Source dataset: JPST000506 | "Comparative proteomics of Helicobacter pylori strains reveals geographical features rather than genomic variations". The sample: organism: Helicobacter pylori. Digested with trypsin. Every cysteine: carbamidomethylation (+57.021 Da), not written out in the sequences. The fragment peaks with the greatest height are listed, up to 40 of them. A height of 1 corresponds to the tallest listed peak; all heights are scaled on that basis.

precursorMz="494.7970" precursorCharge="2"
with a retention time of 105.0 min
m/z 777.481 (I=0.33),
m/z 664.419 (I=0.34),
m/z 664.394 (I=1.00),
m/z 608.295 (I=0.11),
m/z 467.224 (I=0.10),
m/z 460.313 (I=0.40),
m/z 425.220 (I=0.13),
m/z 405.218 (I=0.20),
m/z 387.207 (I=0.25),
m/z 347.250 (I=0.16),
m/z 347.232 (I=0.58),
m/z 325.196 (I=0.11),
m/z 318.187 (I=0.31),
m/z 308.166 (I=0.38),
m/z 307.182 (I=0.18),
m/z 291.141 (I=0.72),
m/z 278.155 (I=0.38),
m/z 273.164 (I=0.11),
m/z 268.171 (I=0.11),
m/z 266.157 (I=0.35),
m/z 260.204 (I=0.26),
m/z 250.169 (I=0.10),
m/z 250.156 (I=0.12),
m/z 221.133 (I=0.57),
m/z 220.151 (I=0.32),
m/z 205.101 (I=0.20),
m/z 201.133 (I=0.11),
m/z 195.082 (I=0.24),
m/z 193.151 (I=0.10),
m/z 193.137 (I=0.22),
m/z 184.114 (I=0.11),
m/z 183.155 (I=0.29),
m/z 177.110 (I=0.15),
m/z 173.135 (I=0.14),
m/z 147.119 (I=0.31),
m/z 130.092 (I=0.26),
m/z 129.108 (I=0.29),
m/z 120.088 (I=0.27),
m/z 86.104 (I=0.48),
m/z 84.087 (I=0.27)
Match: NPLGFISLK
Assignment confidence: high, 99%
PTMs: none; Formula: C47H77N11O12; Monoisotopic mass: 987.5753 Da; Precursor mass error: +4.2 ppm; Share of listed intensity explained: 38%; Bond coverage: 5 of 8; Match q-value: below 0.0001; Protein: Membrane protein insertase YidC (yidC, O25989); Position in protein: 290-298; Measured neutral mass: 987.579 Da; Residues the ladder does not order: N1-P2, G4-F5, L8-K9
Ions assigned:
184.114,a2
195.082,b2-NH3
260.204,y2
268.171,int. PLG
307.182,b3-H2O
308.166,b3-NH3
318.187,int. LGF
325.196,b3
347.232,y3
405.218,int. GFIS
460.313,y4
664.394,y6
777.481,y7